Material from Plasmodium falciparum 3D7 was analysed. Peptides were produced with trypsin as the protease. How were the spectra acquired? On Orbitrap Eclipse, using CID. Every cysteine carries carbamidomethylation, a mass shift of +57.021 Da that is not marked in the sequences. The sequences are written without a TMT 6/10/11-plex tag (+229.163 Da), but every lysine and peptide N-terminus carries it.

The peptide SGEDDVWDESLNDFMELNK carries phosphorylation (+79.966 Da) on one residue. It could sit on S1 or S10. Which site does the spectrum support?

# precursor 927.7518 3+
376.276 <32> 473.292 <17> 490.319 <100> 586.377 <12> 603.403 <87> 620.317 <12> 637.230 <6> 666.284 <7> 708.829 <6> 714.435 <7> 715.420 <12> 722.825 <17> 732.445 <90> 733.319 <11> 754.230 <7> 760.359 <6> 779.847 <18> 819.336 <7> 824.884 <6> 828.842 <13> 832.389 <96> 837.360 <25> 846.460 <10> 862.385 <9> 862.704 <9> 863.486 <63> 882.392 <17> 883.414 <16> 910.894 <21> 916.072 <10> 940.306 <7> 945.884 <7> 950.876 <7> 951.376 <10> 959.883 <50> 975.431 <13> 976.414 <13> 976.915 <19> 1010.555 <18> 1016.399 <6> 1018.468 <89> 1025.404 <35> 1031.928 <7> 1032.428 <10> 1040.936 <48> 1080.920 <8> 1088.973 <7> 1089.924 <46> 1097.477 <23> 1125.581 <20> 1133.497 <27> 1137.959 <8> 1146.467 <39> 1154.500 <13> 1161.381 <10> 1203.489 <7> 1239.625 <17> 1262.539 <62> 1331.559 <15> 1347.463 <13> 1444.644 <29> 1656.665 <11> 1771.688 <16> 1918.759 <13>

So it is S10: SGEDDVWDES(ph)LNDFMELNK. b6 at 832.389, b7 at 1018.468 and b9 at 1262.539: consistent with S10, not with S1.

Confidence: almost certain
Explained peaks: 376.276 y1, 473.292 y2-NH3, 490.319 y2, 586.377 y3-NH3, 603.403 y3, 620.317 y8++, 714.435 y4-H2O, 715.420 y4-NH3, 732.445 y4, 733.319 b5, 760.359 y10++, 824.884 y11++, 832.389 b6, 846.460 y5-NH3, 863.486 y5, 882.392 y12++, 975.431 y13++, 1010.555 y6, 1018.468 b7, 1125.581 y7, 1133.497 b8, 1239.625 y8, 1262.539 b9, 1331.559 b10-H3PO4, 1444.644 b11-H3PO4, 1656.665 b12, 1771.688 b13, 1918.759 b14